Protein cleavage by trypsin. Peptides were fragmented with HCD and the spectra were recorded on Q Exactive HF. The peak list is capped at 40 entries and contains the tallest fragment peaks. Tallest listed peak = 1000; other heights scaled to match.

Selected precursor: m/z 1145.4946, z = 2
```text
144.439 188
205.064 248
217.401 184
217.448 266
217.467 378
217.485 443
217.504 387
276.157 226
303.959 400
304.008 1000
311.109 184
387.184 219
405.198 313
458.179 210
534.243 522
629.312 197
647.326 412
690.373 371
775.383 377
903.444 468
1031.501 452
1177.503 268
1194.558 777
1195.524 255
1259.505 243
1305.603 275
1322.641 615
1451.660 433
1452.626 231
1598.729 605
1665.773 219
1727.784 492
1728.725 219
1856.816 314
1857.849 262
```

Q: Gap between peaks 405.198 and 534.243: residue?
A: Gap of 129.045 observed, consistent with residue mass 129.043 for glutamate (E).

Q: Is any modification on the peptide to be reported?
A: Yes. Mods: oxidation on M2.

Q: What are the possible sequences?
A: GM[Oxidation]TQEEFEQYQQQLEEEK
Reliability: 99%
Lower-ranked matches: -

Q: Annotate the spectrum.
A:
205.064: b2
276.157: y2
387.184: y3-H2O
405.198: y3
534.243: y4
629.312: y5-H2O
647.326: y5
775.383: y6
903.444: y7
1031.501: y8
1194.558: y9
1259.505: b10
1305.603: y10-NH3
1322.641: y10
1451.660: y11
1598.729: y12
1727.784: y13
1856.816: y14